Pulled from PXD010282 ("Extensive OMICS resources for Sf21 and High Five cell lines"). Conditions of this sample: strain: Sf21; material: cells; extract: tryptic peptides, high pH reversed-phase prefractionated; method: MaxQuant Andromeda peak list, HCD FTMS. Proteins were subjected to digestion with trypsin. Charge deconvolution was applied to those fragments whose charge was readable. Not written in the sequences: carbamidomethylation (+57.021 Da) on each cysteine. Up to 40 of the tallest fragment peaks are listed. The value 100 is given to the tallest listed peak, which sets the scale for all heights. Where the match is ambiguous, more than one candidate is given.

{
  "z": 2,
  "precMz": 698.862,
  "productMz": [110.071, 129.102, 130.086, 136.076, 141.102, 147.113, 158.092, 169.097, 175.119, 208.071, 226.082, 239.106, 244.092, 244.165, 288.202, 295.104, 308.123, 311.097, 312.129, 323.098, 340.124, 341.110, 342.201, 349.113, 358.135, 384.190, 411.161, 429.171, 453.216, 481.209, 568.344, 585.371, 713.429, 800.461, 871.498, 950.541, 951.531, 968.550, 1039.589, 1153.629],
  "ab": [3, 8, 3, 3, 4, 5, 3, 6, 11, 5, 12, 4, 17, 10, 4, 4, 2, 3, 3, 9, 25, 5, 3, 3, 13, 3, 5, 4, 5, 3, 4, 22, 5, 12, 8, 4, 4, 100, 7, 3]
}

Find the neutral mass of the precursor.
1395.709 Da, from (m/z − 1.00728) × 2.

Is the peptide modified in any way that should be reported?
Nope.

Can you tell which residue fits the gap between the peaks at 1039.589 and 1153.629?
A residue mass of 114.043, that of asparagine (N), matches the observed gap of 114.040.

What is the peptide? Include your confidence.
ENNAPASQPSIIR
Est. probability: 99%

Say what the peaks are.
- y9, 968.55
- b3-H2O, 340.12
- y5, 585.37
- b2, 244.09
- b3, 358.14
- y7, 800.46
- b2-H2O, 226.08
- y1, 175.12
- y8, 871.50
- y10, 1039.59
- int AP, 169.10
- b4-H2O, 411.16
- b3-NH3, 341.11
- y6, 713.43
- int AP-CO, 141.10
- b4, 429.17
- y2, 288.20
- y9-H2O, 950.54
- y5-NH3, 568.34
- y9-NH3, 951.53
- y1-NH3, 158.09
- y11, 1153.63

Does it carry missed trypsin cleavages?
Zero missed sites.

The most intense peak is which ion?
m/z 968.550 is labelled y9, which refers to the last 9 residues (PASQPSIIR), charge 1+.